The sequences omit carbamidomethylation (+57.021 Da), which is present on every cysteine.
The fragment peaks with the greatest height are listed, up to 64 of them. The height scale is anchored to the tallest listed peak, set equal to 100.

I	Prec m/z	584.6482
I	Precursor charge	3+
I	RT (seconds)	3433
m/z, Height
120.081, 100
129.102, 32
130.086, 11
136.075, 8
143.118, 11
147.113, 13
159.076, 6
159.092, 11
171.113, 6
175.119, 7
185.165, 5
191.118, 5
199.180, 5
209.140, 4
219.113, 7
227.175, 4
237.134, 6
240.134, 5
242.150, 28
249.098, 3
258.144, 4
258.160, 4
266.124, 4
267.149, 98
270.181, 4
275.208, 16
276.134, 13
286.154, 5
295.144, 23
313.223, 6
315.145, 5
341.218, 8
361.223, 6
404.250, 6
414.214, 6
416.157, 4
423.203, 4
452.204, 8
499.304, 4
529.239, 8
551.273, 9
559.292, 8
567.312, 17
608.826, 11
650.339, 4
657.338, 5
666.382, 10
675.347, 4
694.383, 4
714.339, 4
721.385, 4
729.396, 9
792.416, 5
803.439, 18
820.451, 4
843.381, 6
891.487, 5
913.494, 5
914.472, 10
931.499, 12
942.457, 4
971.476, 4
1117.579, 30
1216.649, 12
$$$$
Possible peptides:
#1 FFAGIVWQHVYEKK: 99%
Formula: C87H122N20O19
Calculated mass: 1750.9195 Da
Precursor error: +1.9 ppm
Matched intensity: 85%
Protein match: RAC-alpha serine/threonine-protein kinase (AKT1, P31749)
Protein positions: 407-420
Organism: Homo sapiens
Explained peaks: {"147.113": "y1", "275.208": "y2", "404.250": "y3", "567.312": "y4", "666.382": "y5", "803.439": "y6", "931.499": "y7", "1117.579": "y8", "559.292": "y8(2+)", "1216.649": "y9", "608.826": "y9(2+)", "729.396": "y12(2+)", "295.144": "b2", "423.203": "b4", "129.102": "y1-H2O", "130.086": "y1-NH3", "913.494": "y7-H2O", "914.472": "y7-NH3", "267.149": "a2", "143.118": "int. GI-CO", "171.113": "int. GI", "191.118": "int. FA-CO", "209.140": "int. HV-CO", "219.113": "int. FA", "237.134": "int. HV", "240.134": "int. EK-H2O", "242.150": "int. AGI", "258.144": "int. EK", "258.160": "int. VW-CO", "266.124": "int. QH", "270.181": "int. GIV", "276.134": "int. FAG", "286.154": "int. VW", "315.145": "int. WQ", "341.218": "int. AGIV", "414.214": "int. VWQ", "452.204": "int. WQH", "529.239": "int. HVYE", "551.273": "int. VWQH", "120.081": "imm F", "136.075": "imm Y", "159.092": "imm W"}

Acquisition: This sample is of Homo sapiens origin. Protein digestion was performed with trypsin. Dissociation method: HCD.